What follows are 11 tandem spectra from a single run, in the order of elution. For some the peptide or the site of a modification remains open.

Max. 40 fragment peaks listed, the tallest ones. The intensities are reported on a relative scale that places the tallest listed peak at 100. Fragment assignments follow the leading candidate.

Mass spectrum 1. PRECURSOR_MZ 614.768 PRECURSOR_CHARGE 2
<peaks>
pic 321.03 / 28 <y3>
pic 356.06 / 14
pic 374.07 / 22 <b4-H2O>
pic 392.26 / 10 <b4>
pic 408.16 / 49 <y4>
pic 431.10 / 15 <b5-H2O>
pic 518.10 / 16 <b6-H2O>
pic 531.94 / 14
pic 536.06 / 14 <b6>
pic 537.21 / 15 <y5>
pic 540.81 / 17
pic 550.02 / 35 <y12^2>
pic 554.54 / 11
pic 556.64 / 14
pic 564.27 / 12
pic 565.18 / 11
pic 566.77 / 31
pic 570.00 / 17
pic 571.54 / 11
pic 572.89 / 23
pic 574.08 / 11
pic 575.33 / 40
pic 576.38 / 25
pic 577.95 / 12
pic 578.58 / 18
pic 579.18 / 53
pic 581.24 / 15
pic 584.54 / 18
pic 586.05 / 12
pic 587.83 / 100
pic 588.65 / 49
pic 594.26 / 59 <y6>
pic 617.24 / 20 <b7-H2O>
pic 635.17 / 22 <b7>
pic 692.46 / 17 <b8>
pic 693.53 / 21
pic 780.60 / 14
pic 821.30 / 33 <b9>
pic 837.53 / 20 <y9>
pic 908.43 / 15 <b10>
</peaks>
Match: (+43.01)-SSSSGSVGESSSK (0.85) / none of these (0.15)
Species: Homo sapiens
Residues whose order the peaks leave open: G5-S6, S11-K13

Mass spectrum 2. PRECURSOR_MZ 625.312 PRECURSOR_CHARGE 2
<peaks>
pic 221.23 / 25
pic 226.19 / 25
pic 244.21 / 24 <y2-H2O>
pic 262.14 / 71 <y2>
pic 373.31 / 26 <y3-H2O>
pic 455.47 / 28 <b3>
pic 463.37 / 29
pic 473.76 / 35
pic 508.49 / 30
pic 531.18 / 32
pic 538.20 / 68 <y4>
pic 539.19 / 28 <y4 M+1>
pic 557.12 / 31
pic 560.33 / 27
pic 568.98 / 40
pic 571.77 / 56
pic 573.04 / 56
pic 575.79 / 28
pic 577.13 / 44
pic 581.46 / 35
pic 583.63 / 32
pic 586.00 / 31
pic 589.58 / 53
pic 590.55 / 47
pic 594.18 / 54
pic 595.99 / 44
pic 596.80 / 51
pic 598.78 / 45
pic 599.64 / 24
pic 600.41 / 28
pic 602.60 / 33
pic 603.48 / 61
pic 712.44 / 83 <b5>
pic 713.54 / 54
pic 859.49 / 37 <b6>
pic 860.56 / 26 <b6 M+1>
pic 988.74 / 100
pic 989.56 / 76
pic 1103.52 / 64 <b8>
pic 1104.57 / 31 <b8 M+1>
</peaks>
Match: (+57.02)-RLQQEFEDK (0.40) / none of these (0.60)

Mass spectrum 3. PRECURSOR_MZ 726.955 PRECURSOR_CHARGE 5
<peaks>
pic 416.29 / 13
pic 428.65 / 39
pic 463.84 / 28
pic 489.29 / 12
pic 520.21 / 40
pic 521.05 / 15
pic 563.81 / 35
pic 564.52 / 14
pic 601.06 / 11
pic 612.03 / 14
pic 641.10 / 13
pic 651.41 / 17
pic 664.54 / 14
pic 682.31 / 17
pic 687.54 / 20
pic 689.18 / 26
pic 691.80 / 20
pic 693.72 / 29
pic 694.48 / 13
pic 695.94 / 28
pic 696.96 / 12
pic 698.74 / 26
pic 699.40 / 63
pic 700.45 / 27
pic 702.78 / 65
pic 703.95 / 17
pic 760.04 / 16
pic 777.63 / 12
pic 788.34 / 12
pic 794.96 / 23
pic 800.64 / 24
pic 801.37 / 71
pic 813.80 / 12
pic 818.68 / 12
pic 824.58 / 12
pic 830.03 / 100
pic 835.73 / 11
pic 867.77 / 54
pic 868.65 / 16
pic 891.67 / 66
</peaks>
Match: no reliable match

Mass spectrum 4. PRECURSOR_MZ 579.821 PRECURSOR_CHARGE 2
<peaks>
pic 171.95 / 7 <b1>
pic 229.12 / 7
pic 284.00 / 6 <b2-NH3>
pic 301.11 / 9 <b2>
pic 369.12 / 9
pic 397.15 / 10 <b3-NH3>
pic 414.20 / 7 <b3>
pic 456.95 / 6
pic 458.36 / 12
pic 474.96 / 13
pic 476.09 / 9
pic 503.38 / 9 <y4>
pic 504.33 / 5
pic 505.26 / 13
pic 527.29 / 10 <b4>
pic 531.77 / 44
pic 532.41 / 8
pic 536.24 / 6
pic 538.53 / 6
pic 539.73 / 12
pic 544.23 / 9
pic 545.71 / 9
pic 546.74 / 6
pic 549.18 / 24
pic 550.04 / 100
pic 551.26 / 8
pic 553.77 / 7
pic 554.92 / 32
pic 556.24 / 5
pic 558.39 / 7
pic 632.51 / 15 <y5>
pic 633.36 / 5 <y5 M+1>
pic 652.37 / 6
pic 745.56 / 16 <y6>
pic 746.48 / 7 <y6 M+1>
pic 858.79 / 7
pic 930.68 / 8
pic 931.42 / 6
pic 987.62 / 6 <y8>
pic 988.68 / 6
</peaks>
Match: (+43.01)-QELLEEVKK (0.85) / none of these (0.15)
Species: Homo sapiens
Residues whose order the peaks leave open: E6-K9

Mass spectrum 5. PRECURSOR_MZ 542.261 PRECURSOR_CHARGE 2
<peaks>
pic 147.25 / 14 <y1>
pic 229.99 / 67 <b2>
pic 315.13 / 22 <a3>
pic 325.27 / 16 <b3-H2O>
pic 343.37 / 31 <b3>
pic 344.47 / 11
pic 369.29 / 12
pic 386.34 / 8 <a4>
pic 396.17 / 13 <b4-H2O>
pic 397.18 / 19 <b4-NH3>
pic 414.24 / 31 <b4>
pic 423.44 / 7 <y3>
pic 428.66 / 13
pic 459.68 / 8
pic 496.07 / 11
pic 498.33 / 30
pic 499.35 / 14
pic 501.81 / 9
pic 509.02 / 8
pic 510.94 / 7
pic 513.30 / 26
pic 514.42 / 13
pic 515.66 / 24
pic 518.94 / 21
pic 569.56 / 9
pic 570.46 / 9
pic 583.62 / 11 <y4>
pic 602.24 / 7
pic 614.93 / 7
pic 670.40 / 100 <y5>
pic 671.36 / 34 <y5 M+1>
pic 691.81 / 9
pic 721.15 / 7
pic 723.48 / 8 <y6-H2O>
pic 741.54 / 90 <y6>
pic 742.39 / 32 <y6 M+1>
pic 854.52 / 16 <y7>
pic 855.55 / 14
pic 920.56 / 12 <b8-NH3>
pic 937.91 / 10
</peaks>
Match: NN(+0.98)LASC(+57.02)YLK (0.55) / N(+0.98)NLASC(+57.02)YLK (0.45)

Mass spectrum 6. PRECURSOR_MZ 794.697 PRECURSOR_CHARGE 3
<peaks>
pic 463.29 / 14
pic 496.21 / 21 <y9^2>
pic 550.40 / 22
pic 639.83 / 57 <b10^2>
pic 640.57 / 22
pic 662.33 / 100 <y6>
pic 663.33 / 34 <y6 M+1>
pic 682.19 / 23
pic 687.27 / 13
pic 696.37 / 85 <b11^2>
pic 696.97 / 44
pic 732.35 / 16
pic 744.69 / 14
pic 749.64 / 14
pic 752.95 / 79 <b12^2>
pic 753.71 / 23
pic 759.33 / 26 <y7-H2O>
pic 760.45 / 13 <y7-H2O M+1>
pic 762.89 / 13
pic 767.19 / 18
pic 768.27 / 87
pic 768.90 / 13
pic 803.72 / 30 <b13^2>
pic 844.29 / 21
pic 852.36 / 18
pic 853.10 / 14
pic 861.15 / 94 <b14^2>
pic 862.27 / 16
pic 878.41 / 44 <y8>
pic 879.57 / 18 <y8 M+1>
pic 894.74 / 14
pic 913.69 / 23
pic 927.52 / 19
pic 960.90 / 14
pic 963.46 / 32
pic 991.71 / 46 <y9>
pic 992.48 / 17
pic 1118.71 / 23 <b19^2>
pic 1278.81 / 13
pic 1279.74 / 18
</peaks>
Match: (+57.02)-RGLFDEEMNEILTDPSDDTK (0.10) / RGLFDEEM(+57.02)NEILTDPSDDTK (0.10) / RGLFDEEMNE(+57.02)ILTDPSDDTK (0.05) / none of these (0.75)

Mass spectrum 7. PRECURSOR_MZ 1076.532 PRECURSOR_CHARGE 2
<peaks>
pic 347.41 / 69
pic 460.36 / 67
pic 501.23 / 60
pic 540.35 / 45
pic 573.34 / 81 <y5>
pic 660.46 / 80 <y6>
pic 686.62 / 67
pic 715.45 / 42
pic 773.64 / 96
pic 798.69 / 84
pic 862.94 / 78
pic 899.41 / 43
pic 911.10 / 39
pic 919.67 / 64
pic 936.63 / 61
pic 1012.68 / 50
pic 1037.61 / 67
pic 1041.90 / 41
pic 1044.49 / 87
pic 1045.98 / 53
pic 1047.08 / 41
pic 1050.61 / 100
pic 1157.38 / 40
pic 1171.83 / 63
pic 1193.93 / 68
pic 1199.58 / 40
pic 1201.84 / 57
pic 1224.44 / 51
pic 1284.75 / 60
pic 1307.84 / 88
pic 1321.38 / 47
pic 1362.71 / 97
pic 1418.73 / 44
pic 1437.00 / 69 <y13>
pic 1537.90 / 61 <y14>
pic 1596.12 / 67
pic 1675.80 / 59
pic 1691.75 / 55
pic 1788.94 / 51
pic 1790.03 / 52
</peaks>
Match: (+43.01)-SEEIITPVYC(+57.02)TGVSAQVQK (0.30) / none of these (0.70)

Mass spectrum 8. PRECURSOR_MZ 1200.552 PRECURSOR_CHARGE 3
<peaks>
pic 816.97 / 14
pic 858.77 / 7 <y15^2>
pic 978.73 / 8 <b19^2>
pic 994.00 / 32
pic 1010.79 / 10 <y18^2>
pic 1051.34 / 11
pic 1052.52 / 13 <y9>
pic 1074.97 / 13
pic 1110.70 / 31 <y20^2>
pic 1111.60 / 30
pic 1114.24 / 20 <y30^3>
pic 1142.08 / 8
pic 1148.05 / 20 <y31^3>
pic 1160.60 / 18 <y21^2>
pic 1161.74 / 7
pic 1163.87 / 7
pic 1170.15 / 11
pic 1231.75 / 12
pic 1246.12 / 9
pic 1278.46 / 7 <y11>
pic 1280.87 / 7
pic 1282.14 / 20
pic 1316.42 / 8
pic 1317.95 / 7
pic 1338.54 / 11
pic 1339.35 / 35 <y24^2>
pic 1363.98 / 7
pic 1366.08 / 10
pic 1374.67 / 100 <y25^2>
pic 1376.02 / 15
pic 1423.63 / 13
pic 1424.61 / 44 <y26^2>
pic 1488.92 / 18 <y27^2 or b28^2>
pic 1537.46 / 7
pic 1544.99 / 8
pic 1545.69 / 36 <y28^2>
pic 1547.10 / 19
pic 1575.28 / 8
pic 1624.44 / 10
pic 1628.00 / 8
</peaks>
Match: GTTSYNEVADELVAEFSAADNHILPN(+0.98)ESAYDQK (0.50) / GTTSYNEVADELVAEFSAADNHILPNESAYDQ(+0.98)K (0.25) / none of these (0.25)

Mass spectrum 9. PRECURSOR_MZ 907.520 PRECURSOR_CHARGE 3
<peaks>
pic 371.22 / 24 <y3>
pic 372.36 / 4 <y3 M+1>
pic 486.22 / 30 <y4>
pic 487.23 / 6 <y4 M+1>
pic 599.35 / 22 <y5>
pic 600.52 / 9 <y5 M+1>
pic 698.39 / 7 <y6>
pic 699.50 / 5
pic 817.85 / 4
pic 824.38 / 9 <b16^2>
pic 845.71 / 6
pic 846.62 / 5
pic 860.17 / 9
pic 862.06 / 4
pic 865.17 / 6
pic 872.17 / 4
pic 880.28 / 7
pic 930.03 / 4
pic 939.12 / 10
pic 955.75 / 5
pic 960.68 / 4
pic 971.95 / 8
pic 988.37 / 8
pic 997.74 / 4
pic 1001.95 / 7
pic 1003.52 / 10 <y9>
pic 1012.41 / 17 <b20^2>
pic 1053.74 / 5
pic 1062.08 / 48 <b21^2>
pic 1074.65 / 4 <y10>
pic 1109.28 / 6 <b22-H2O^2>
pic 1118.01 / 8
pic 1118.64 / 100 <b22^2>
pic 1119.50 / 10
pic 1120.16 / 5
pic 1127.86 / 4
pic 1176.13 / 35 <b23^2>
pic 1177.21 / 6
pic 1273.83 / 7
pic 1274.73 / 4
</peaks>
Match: (+57.02)-GVLRPGTALVLLEAQAATGFVIDPVR (0.35) / none of these (0.65)

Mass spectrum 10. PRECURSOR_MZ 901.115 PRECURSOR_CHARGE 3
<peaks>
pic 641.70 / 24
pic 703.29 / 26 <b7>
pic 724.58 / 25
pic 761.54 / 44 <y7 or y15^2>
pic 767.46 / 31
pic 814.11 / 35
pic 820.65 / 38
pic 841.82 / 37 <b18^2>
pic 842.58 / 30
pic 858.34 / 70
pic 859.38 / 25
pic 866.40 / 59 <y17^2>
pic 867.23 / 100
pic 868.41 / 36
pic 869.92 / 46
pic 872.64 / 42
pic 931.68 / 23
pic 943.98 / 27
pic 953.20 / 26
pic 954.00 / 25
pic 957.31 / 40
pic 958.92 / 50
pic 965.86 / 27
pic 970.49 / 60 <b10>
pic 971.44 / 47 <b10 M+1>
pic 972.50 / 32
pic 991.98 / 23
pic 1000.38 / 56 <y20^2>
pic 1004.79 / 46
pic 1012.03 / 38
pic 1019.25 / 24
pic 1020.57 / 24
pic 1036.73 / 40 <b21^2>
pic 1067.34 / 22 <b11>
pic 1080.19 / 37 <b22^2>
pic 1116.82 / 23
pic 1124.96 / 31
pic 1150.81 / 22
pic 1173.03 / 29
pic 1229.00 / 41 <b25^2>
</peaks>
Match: TDTGRGN(+0.98)GPLPLGGSGLMEEMSALLAR (0.40) / none of these (0.60)

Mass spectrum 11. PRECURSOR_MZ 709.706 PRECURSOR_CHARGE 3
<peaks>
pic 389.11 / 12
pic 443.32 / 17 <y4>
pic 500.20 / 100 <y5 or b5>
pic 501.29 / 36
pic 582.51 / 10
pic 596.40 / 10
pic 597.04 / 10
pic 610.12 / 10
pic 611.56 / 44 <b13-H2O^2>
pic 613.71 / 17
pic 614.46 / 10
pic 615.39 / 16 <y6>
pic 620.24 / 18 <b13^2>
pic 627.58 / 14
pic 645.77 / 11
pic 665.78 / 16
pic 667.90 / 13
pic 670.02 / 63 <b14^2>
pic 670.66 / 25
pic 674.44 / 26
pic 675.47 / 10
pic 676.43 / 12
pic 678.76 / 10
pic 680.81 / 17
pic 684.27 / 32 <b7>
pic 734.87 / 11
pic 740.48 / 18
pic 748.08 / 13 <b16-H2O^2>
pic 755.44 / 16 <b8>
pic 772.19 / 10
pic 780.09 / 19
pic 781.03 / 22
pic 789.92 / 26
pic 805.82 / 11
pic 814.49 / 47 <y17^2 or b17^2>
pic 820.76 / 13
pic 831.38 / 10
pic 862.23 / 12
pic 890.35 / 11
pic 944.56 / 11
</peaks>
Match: LSAVEAIANAISVVSSN(+0.98)GPGNR (0.40) / none of these (0.60)

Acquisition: Source organism: Homo sapiens. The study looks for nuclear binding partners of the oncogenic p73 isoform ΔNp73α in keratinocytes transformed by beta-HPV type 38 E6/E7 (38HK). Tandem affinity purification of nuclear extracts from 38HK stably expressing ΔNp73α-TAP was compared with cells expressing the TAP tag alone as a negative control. Nuclear extracts of about 2x10^8 38HK cells; tandem affinity purification on IgG Sepharose, TEV cleavage, then calmodulin Sepharose elution; LC-MS/MS on an LTQ Orbitrap Elite, three injections per sample. Protease: trypsin. Data were collected with CID fragmentation on LTQ Orbitrap Elite. The fragment scans are low resolution (about ±0.5 m/z).